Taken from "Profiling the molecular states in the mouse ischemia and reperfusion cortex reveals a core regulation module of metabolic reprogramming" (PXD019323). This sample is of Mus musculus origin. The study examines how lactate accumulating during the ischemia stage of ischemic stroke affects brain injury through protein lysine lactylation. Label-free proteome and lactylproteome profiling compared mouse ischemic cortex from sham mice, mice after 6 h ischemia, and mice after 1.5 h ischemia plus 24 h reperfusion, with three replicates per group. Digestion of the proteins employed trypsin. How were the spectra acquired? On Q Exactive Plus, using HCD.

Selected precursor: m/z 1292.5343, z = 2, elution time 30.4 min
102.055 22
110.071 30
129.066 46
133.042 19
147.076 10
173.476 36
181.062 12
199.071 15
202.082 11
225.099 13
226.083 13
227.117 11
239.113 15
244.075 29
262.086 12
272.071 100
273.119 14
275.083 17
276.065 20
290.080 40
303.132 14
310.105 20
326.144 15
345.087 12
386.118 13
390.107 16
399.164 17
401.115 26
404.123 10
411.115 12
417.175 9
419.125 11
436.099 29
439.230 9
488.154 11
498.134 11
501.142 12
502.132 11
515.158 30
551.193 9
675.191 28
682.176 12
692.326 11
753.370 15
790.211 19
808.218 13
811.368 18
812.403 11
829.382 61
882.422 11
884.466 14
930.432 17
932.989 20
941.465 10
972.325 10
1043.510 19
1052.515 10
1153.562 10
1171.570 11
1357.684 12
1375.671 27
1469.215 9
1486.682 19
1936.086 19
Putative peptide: EC(cam)ENC(cam)DC(cam)LQGFQLTHSLGGGTGSG, probability 90%
Calculated mass: 2583.0424 Da
Explained intensity: 62%
Bonds covered: 9 of 23
Termini: one end was not made by the enzyme
Stretches of unproven order: E1-C2, N4-D6, C7-Q9, G10-F11, S16-G24
Explained peaks:
y9+ 692.326
y10+ 829.382
y11+ 930.432
y12+ 1043.510
y13+ 1171.570
y15+ 1375.671
b2+ 290.080
b3+ 419.125
b6+ 808.218
y3-H2O+ 202.082
y4-H2O+ 303.132
y6-H2O+ 417.175
y10-H2O+ 811.368
y13-H2O+ 1153.562
y16-NH3+ 1486.682
b2-H2O+ 272.071
b3-H2O+ 401.115
b4-H2O+ 515.158
b5-H2O+ 675.191
b6-H2O+ 790.211
a1+ 102.055
a2+ 262.086
HS internal 225.099
TH internal 239.113
GGGT internal 273.119
NC(cam) internal 275.083
C(cam)D internal 276.065
THS internal 326.144
NC(cam)D internal 390.107
C(cam)EN internal 404.123
C(cam)DC(cam) internal 436.099
LTHS internal 439.230
imm H 110.071
imm C(cam) 133.042